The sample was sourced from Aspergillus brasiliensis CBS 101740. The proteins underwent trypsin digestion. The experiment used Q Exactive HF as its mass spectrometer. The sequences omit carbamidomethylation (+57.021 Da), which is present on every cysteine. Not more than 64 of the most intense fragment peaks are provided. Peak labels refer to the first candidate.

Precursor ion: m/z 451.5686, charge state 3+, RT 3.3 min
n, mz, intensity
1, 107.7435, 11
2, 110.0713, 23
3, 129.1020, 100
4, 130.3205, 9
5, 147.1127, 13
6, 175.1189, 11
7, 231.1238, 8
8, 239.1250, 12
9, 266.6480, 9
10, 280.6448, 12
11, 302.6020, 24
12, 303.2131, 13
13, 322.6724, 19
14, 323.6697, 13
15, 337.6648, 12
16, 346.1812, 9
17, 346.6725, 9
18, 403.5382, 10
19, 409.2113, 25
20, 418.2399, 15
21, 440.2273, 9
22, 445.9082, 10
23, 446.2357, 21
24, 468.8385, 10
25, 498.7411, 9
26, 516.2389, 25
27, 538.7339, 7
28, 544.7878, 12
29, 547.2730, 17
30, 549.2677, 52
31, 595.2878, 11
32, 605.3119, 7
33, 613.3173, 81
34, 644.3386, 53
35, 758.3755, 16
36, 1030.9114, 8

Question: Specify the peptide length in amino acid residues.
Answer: Residues: 11.

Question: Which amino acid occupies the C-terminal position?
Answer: K = lysine.

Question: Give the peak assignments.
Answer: 147.1127 [y1 +K], 303.2131 [y2 +R], 418.2399 [y3 +D], 547.2730 [y4 +E], 644.3386 [y5 +P], 322.6724 [y5^2+], 758.3755 [y6 +N], 498.7411 [y8^2+ +HT], 129.1020 [y1-H2O], 239.1250 [b4-NH3^2+], 346.1812 [b6-H2O^2+], 346.6725 [b6-NH3^2+], 595.2878 [b10-NH3^2+], 110.0713 [imm. H]

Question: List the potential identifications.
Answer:
1. KLDHTNPEDRK, 99%

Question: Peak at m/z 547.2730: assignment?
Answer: m/z 547.2730: y4, the last 4 residues (EDRK), charge 1+.

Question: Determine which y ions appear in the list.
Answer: y1, y2, y3, y4, y5, y6 and y8.